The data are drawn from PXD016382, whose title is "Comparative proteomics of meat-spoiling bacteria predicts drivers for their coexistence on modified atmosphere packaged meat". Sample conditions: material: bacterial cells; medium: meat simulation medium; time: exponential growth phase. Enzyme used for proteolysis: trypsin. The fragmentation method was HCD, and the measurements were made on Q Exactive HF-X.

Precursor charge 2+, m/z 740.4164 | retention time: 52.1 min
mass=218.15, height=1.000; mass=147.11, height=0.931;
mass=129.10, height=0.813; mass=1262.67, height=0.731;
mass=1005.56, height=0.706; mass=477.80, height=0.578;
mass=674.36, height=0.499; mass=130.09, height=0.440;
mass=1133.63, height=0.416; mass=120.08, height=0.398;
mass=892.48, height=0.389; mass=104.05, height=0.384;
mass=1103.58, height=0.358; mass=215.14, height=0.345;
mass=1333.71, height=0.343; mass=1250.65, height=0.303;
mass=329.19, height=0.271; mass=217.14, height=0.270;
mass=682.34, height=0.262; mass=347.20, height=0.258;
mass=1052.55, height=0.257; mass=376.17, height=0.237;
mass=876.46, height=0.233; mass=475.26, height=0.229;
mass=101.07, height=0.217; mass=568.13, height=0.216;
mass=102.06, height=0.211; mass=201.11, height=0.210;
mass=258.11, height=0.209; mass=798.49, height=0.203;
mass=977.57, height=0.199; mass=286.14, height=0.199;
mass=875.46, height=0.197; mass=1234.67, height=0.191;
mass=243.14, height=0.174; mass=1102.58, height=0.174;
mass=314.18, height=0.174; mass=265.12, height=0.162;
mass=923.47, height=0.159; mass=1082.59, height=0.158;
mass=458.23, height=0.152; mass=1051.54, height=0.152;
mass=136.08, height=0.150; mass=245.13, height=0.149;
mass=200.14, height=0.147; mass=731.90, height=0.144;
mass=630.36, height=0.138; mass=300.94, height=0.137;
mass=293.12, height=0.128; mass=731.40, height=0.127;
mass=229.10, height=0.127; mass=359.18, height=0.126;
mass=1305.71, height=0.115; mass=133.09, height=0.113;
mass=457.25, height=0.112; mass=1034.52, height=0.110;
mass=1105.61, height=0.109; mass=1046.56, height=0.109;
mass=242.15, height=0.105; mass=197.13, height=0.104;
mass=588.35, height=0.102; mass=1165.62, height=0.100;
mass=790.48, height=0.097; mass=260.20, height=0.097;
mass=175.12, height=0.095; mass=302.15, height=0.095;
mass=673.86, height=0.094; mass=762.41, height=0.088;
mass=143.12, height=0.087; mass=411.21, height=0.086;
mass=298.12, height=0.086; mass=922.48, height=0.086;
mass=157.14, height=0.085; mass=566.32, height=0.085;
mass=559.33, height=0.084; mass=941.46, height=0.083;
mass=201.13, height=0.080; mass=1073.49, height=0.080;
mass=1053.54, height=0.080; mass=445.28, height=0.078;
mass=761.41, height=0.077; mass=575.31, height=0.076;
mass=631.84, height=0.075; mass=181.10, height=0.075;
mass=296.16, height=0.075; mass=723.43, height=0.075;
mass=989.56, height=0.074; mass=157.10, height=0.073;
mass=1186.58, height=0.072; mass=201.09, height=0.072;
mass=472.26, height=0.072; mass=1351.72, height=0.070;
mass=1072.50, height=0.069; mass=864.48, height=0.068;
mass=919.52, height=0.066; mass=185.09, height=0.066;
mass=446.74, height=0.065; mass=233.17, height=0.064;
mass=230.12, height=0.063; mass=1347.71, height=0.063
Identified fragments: 218.15 = y2, 147.11 = y1, 129.10 = y1-H2O, 1262.67 = b10, 1005.56 = b8, 477.80 = y8 2+, 130.09 = y1-NH3, 1133.63 = b9, 892.48 = b7, 1333.71 = b11, 329.19 = y3-H2O, 682.34 = b5, 347.20 = y3, 475.26 = y4, 101.07 = imm Q, 102.06 = imm E, 258.11 = int. QE, 798.49 = y7, 977.57 = a8, 875.46 = b7-NH3, 1234.67 = a10, 458.23 = y4-NH3, 200.14 = y2-H2O, 731.90 = precursor-NH3 2+, 1305.71 = a11, 457.25 = y4-H2O, 242.15 = int. IQ, 588.35 = y5, 411.21 = b3, 298.12 = b2, 201.13 = y2-NH3, 631.84 = b10 2+, 201.09 = int. EA, 864.48 = a7, 446.74 = b7 2+, 230.12 = int. QE-CO
Leading candidate: [-17.0265]-QWIDRPLIQEAK
Confidence: 0.90
Modified residues: cyclisation to pyroglutamate on the N-terminus; Formula: C68H106N18O19; Cleavages seen: 9 of 11; Observed mass: 1478.818 Da
Likely co-fragmented peptide: VGEIYEGVISSVTK [z=2] - 157.10 = b2, 286.14 = b3, 790.48 = y8, 919.52 = y9, 1082.59 = y10